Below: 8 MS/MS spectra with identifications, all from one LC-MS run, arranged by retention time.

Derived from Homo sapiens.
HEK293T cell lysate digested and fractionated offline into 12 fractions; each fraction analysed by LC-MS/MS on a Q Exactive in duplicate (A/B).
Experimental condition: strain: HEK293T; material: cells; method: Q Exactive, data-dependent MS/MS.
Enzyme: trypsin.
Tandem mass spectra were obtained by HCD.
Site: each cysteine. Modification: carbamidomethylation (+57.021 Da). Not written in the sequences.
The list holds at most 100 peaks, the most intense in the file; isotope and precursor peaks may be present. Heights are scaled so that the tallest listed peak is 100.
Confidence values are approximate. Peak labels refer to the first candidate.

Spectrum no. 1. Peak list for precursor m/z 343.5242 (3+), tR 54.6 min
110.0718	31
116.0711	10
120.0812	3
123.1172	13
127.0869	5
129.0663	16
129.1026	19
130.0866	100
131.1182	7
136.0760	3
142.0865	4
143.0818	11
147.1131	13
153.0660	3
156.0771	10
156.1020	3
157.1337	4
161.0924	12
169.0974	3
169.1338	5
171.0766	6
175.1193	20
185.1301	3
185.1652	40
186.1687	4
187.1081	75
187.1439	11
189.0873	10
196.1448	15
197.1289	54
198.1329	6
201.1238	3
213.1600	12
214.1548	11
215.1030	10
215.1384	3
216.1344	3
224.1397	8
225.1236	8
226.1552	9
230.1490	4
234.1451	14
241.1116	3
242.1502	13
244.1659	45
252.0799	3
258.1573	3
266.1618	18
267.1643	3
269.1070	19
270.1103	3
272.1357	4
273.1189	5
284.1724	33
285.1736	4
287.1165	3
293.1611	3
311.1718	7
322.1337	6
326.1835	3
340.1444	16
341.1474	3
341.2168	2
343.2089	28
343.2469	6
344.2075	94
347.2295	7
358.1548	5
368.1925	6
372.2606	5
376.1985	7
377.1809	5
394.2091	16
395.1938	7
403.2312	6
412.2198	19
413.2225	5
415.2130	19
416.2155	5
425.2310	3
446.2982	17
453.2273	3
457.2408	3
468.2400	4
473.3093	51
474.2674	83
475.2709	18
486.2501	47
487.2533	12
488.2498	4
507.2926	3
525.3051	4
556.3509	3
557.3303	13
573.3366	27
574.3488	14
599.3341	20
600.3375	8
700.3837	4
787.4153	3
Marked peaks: 147.1131 y1, 284.1724 y2, 415.2130 y3, 486.2501 y4, 599.3341 y5, 700.3837 y6, 787.4153 y7, 394.2091 y7++, 242.1502 b2, 129.1026 y1-H2O, 130.0866 y1-NH3, 266.1618 y2-H2O, 468.2400 y4-H2O, 224.1397 b2-H2O, 225.1236 b2-NH3, 311.1718 b3-H2O, 412.2198 b4-H2O, 525.3051 b5-H2O, 214.1548 a2, 340.1444 int AMH, 453.2273 int LAMH, 110.0718 immonium H, 267.1643 y2-H2O M+1, 285.1736 y2 M+1, 341.1474 int AMH M+1, 413.2225 b4-H2O M+1, 416.2155 y3 M+1, 487.2533 y4 M+1, 600.3375 y5 M+1
Potential peptides:
1. QISTLAMHK (prob. 0.99)

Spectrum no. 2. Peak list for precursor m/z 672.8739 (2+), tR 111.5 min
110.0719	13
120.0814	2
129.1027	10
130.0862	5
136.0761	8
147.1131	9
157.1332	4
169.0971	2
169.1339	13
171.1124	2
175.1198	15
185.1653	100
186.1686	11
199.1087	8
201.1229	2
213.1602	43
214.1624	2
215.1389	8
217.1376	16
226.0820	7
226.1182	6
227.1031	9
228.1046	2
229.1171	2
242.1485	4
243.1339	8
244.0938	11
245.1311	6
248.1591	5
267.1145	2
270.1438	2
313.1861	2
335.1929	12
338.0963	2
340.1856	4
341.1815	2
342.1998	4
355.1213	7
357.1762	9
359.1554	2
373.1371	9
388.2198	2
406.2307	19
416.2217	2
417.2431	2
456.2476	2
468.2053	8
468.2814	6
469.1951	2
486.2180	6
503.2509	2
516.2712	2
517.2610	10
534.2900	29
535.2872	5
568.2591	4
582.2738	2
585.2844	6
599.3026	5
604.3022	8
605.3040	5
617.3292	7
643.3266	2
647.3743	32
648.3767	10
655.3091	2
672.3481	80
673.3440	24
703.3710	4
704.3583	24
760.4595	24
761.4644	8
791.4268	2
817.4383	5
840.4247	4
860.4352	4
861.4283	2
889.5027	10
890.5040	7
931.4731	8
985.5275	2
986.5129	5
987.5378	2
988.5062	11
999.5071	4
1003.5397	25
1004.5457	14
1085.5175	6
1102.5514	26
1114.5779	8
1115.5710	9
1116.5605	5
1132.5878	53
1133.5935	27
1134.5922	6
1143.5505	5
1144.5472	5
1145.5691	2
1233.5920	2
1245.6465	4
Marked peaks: 147.1131 y1, 248.1591 y2, 335.1929 y3, 406.2307 y4, 534.2900 y5, 647.3743 y6, 760.4595 y7, 889.5027 y8, 1003.5397 y9, 1132.5878 y10, 213.1602 b2, 342.1998 b3, 456.2476 b4, 585.2844 b5, 129.1027 y1-H2O, 130.0862 y1-NH3, 388.2198 y4-H2O, 517.2610 y5-NH3, 985.5275 y9-H2O, 986.5129 y9-NH3, 1114.5779 y10-H2O, 1115.5710 y10-NH3, 568.2591 b5-NH3, 185.1653 a2, 215.1389 int IE-CO, 226.0820 int EN-H2O, 242.1485 int IQ, 243.1339 int IE, 244.0938 int EN, 313.1861 int IQA, 357.1762 int IEN, 373.1371 int ENE, 486.2180 int IENE, 186.1686 a2 M+1, 214.1624 b2 M+1, 648.3767 y6 M+1, 761.4644 y7 M+1, 890.5040 y8 M+1, 1004.5457 y9 M+1, 1133.5935 y10 M+1, 1134.5922 y10 M+2
Potential peptides:
1. VIENELIQASTK (prob. 0.99)

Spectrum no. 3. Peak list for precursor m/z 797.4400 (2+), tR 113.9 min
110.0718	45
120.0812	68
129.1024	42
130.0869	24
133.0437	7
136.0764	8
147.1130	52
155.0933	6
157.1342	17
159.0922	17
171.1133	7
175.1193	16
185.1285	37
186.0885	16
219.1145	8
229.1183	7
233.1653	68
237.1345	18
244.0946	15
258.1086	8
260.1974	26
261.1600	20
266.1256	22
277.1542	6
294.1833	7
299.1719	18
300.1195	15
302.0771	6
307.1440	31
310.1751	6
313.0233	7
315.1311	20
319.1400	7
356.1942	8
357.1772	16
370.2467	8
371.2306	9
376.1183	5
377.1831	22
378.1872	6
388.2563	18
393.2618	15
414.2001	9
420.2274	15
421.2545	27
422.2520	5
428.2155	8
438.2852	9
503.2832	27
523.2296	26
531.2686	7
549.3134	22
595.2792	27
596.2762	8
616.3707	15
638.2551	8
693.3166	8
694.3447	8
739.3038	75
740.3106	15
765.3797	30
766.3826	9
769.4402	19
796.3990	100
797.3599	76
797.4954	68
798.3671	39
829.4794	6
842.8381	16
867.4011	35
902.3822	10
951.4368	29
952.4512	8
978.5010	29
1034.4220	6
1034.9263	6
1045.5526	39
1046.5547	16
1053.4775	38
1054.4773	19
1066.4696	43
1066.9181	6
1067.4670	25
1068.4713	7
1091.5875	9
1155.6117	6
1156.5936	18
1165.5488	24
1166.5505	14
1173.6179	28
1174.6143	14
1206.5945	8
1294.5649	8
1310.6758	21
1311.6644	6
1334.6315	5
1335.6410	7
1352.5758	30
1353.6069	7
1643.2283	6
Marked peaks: 147.1130 y1, 260.1974 y2, 388.2563 y3, 503.2832 y4, 616.3707 y5, 829.4794 y7, 1045.5526 y9, 1173.6179 y10, 1310.6758 y11, 185.1285 b2, 421.2545 b4, 549.3134 b5, 978.5010 b9, 1091.5875 b10, 129.1024 y1-H2O, 130.0869 y1-NH3, 370.2467 y3-H2O, 371.2306 y3-NH3, 1155.6117 y10-H2O, 1156.5936 y10-NH3, 157.1342 a2, 393.2618 a4, 357.1772 int IDQ, 110.0718 immonium H, 1046.5547 y9 M+1, 1174.6143 y10 M+1
Potential peptides:
1. AIVHQTDNVIDQLK (prob. 0.90)

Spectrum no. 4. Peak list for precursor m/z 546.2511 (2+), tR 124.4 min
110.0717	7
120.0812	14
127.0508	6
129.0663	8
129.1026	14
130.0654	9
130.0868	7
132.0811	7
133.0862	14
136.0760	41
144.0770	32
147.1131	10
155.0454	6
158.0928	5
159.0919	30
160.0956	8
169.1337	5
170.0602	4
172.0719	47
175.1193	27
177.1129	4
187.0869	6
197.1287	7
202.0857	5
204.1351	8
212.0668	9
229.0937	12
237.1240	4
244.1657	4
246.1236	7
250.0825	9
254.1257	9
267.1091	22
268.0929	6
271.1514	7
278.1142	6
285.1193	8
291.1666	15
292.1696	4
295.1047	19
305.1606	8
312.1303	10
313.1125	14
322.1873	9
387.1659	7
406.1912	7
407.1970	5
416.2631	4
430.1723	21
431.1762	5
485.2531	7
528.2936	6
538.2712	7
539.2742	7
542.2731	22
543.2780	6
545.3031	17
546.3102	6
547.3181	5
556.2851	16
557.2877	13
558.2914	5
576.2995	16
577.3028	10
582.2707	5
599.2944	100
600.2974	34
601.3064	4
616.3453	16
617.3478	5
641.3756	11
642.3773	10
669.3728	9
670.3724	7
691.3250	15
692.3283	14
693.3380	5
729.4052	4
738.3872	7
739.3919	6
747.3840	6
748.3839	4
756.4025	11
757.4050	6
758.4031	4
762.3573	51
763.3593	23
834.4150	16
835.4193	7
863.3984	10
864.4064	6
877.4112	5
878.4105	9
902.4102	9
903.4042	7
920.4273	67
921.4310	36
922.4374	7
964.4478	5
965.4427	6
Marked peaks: 175.1193 y1, 322.1873 y2, 485.2531 y3, 542.2731 y4, 599.2944 y5, 762.3573 y6, 863.3984 y7, 920.4273 y8, 172.0719 b1, 229.0937 b2, 158.0928 y1-NH3, 305.1606 y2-NH3, 582.2707 y5-NH3, 902.4102 y8-H2O, 212.0668 b2-NH3, 312.1303 b3-H2O, 313.1125 b3-NH3, 144.0770 a1, 278.1142 int YGG, 120.0812 immonium F, 136.0760 immonium Y, 543.2780 y4 M+1, 600.2974 y5 M+1, 601.3064 y5 M+2, 763.3593 y6 M+1, 864.4064 y7 M+1, 921.4310 y8 M+1, 922.4374 y8 M+2
Potential peptides:
1. [+43.0058]-QGTYGGYFR (prob. 0.99)

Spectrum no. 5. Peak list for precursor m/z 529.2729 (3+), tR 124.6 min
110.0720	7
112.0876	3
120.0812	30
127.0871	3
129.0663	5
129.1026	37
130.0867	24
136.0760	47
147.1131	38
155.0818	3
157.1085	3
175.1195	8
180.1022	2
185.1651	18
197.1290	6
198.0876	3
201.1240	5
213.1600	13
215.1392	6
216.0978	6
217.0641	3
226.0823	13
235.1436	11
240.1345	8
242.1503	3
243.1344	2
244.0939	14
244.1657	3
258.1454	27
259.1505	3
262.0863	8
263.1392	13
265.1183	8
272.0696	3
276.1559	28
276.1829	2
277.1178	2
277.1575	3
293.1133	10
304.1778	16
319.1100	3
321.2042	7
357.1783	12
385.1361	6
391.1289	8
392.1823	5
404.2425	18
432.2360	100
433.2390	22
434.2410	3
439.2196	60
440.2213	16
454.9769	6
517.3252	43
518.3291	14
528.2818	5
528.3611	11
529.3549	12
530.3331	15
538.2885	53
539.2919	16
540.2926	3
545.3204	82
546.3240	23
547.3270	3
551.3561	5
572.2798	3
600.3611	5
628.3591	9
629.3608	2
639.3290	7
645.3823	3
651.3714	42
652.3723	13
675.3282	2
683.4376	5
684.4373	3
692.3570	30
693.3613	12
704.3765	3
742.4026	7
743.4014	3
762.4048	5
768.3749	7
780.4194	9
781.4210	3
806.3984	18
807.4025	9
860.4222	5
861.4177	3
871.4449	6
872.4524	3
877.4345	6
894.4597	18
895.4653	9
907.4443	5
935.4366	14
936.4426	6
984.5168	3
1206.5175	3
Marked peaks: 147.1131 y1, 276.1559 y2, 439.2196 y3, 538.2885 y4, 651.3714 y5, 780.4194 y6, 894.4597 y7, 304.1778 b2, 432.2360 b3, 545.3204 b4, 692.3570 b5, 806.3984 b6, 935.4366 b7, 129.1026 y1-H2O, 130.0867 y1-NH3, 258.1454 y2-H2O, 762.4048 y6-H2O, 877.4345 y7-NH3, 628.3591 b5-CH4SO, 675.3282 b5-NH3, 742.4026 b6-CH4SO, 871.4449 b7-CH4SO, 276.1829 a2, 404.2425 a3, 517.3252 a4, 907.4443 a7, 185.1651 int IV-CO, 213.1600 int IV, 215.1392 int EI-CO, 216.0978 int NE-CO, 226.0823 int NE-H2O, 235.1436 int VY-CO, 242.1503 int QI, 243.1344 int EI, 244.0939 int NE, 262.0863 int M[+15.9949]N, 263.1392 int VY, 265.1183 int YE-CO, 293.1133 int YE, 357.1783 int NEI, 391.1289 int M[+15.9949]NE, 392.1823 int VYE, 112.0876 immonium R-NH3, 120.0812 immonium F, 136.0760 immonium Y, 259.1505 y2-H2O M+1, 277.1575 y2 M+1, 433.2390 b3 M+1, 434.2410 b3 M+2, 440.2213 y3 M+1, 518.3291 a4 M+1, 539.2919 y4 M+1, 540.2926 y4 M+2, 546.3240 b4 M+1, 547.3270 b4 M+2, 629.3608 b5-CH4SO M+1, 652.3723 y5 M+1, 693.3613 b5 M+1, 743.4014 b6-CH4SO M+1, 781.4210 y6 M+1, 807.4025 b6 M+1, 872.4524 b7-CH4SO M+1, 895.4653 y7 M+1, 936.4426 b7 M+1
Potential peptides:
1. RFQIM[+15.9949]NEIVYEK (prob. 0.99)

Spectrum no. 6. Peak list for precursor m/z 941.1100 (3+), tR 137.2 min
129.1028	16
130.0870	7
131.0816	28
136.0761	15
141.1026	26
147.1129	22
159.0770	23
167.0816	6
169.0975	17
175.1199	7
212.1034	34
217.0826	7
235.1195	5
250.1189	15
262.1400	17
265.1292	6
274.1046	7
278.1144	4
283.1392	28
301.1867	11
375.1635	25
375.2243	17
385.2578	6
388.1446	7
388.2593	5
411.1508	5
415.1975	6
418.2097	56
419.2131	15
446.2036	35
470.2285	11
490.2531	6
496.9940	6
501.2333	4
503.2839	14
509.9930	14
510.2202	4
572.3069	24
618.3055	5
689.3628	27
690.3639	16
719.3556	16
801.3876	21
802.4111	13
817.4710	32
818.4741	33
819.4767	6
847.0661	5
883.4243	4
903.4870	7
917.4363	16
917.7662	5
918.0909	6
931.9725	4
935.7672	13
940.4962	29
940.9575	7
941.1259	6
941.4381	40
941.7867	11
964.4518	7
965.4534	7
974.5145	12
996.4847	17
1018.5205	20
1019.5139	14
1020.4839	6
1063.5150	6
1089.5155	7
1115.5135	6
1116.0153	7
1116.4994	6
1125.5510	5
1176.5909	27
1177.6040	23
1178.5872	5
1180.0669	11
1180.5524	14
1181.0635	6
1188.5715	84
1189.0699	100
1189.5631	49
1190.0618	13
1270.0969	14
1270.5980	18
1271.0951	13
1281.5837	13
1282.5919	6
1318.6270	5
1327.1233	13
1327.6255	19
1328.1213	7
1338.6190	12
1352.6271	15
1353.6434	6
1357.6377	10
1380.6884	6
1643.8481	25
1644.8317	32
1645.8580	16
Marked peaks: 147.1129 y1, 262.1400 y2, 375.2243 y3, 490.2531 y4, 618.3055 y5, 719.3556 y6, 996.4847 y16++, 1089.5155 y18++, 1188.5715 y20++, 1270.0969 y21++, 847.0661 y21+++, 1327.1233 y22++, 917.4363 y23+++, 169.0975 b2, 283.1392 b3, 446.2036 b4, 129.1028 y1-H2O, 130.0870 y1-NH3, 265.1292 b3-H2O, 1318.6270 b12-H2O, 141.1026 a2, 418.2097 a4, 136.0761 immonium Y, 419.2131 a4 M+1, 917.7662 y23+++ M+1, 1189.0699 y20++ M+1, 1189.5631 y20++ M+2, 1190.0618 y20++ M+3, 1270.5980 y21++ M+1, 1271.0951 y21++ M+2, 1327.6255 y22++ M+1, 1328.1213 y22++ M+2
Potential peptides:
1. APNYPTEGNHRVEFNVNYTQDLDK (prob. 0.90)

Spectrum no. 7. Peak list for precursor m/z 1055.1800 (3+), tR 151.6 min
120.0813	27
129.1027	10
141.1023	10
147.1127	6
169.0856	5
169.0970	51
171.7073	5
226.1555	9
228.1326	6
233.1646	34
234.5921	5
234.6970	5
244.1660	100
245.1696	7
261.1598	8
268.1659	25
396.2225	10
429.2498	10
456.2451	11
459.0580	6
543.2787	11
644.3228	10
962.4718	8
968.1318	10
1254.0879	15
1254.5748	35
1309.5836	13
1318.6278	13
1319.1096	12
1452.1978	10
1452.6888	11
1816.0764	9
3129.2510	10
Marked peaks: 147.1127 y1, 244.1660 y2, 456.2451 y4, 543.2787 y5, 644.3228 y6, 1254.0879 y23++, 968.1318 y27+++, 261.1598 b2, 429.2498 b4, 129.1027 y1-H2O, 226.1555 y2-H2O, 1309.5836 y24-NH3++, 233.1646 a2, 141.1023 int PA-CO, 169.0970 int PA, 228.1326 int VQ, 268.1659 int PAV, 396.2225 int PAVQ, 120.0813 immonium F, 245.1696 y2 M+1
Potential peptides:
1. FLPAVQSSSFASSTHCQTLQNNITSPDPK selected as M+1 (prob. 0.85)

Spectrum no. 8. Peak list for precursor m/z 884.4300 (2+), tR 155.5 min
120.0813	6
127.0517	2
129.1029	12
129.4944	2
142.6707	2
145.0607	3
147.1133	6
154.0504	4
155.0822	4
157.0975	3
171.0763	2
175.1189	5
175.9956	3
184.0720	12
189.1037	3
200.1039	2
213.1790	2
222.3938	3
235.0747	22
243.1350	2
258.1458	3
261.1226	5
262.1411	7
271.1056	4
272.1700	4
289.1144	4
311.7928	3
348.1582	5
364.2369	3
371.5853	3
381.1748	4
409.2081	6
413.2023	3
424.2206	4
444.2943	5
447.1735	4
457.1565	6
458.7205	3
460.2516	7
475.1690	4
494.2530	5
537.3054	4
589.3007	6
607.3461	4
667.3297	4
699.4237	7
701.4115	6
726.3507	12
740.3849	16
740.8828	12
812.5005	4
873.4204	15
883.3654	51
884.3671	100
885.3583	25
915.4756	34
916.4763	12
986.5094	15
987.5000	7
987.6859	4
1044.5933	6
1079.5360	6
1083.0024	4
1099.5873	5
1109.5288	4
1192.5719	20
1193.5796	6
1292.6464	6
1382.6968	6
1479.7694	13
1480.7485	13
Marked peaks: 147.1133 y1, 460.2516 y4, 589.3007 y5, 726.3507 y6, 873.4204 y7, 986.5094 y8, 1099.5873 y9, 1382.6968 y12, 1479.7694 y13, 740.3849 y13++, 145.0607 b1, 289.1144 b3, 129.1029 y1-H2O, 258.1458 y2-NH3, 184.0720 b2-H2O, 271.1056 b3-H2O, 261.1226 a3, 381.1748 int PGPE, 607.3461 int PGPELL, 120.0813 immonium F, 740.8828 y13++ M+1
Potential peptides:
1. [+43.0058]-TGSPGPELLFHEGQQK (prob. 0.90)